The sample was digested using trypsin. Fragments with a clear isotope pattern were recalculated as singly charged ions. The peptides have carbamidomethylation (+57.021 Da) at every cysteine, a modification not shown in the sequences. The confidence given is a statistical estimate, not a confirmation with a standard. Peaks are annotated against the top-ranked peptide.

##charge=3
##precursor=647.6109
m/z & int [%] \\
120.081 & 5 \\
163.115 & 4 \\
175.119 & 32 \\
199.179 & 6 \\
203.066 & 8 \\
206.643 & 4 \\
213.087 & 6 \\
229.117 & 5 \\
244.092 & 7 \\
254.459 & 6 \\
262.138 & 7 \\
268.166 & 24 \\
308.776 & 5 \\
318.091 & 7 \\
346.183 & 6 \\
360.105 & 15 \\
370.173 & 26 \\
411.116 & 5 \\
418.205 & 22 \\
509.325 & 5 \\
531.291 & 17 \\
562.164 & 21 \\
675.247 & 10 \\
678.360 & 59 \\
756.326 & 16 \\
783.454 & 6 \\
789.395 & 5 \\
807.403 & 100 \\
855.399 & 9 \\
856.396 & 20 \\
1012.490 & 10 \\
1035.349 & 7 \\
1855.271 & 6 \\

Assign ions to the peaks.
{"120.081": "Imm-F", "175.119": "y1", "203.066": "b2", "229.117": "int. DI", "244.092": "int. NE", "318.091": "b3", "360.105": "int. DDE", "418.205": "y3", "531.291": "y4", "562.164": "b5", "675.247": "b6", "678.360": "y5", "789.395": "y6-H2O", "807.403": "y6", "1035.349": "b9"}

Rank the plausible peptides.
SDDEDIMNDVEFLNER
Reliability: almost certain, 99%

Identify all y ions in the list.
y1, y3, y4, y5 and y6.